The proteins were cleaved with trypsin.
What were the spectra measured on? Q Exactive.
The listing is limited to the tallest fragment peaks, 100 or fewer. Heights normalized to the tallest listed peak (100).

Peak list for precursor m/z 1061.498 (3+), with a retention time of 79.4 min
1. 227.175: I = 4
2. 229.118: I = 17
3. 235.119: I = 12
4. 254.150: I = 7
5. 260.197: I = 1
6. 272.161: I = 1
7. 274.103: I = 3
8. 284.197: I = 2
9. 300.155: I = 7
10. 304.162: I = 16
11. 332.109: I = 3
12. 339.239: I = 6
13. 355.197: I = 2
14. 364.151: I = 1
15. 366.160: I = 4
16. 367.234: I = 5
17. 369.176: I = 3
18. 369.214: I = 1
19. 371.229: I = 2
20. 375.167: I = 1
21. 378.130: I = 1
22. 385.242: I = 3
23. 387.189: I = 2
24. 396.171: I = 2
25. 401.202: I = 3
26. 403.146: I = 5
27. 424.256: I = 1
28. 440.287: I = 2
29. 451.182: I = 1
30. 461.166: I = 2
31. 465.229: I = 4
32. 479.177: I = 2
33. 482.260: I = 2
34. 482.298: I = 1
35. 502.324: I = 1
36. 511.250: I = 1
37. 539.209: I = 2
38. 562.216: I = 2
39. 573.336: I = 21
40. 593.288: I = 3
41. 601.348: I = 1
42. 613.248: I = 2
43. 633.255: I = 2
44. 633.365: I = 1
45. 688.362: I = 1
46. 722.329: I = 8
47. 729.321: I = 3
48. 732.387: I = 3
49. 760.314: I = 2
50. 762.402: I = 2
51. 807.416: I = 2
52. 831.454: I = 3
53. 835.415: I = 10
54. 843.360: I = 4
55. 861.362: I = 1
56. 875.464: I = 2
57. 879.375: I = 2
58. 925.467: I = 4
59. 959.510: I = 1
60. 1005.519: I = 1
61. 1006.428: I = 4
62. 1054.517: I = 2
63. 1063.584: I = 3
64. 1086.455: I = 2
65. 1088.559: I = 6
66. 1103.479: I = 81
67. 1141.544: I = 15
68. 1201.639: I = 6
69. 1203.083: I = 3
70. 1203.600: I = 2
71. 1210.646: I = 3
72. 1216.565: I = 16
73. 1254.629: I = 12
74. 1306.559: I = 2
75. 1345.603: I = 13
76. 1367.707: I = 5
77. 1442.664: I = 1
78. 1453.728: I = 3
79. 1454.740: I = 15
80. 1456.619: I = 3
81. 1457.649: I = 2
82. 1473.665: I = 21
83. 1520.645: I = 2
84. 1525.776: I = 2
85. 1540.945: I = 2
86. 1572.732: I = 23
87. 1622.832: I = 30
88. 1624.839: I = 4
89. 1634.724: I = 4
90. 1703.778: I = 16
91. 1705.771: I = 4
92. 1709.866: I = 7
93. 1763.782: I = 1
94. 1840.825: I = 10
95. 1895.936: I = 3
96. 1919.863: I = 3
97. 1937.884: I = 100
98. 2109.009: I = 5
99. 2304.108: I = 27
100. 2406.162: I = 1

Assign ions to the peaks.
304.162 = y2; 729.321 = y5; 843.360 = y6; 1006.428 = y7; 1103.479 = y8; 1216.565 = y9; 1345.603 = y10; 1473.665 = y11; 1572.732 = y12; 1703.778 = y13; 1840.825 = y14; 1937.884 = y15; 2304.108 = y19; 1203.083 = y20 2+; 229.118 = b2; 300.155 = b3; 401.202 = b4; 879.375 = b8; 1086.455 = y8-NH3; 1919.863 = y15-H2O; 613.248 = b6-H2O; 760.314 = b7-H2O; 861.362 = b8-H2O; 272.161 = a3; 235.119 = int(PH); 254.150 = int(PVG); 332.109 = int(TDD); 355.197 = int(TPVG); 364.151 = int(DFT); 366.160 = int(PHM); 367.234 = int(PVGI); 375.167 = int(PYN); 378.130 = int(DDF); 403.146 = int(ATDD); 465.229 = int(PHMV); 479.177 = int(TDDF); 593.288 = int(PHMVQ); 601.348 = int(PVGIPH); 722.329 = int(PHMVQE)

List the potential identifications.
DIATDDFTPVGIPHMVQEIPYNYFDER (firm)
Looks chimeric with: ILGESPASLLSEYEMLEIK, charge 2, m/z 1061.56; its peaks: 227.175 = b2; 260.197 = y2; 284.197 = b3; 502.324 = y4; 633.365 = y5; 762.402 = y6; 925.467 = y7; 1054.517 = y8; 1141.544 = y9; 1254.629 = y10; 1367.707 = y11; 1454.740 = y12; 1525.776 = y13; 1622.832 = y14; 1709.866 = y15; 1895.936 = y17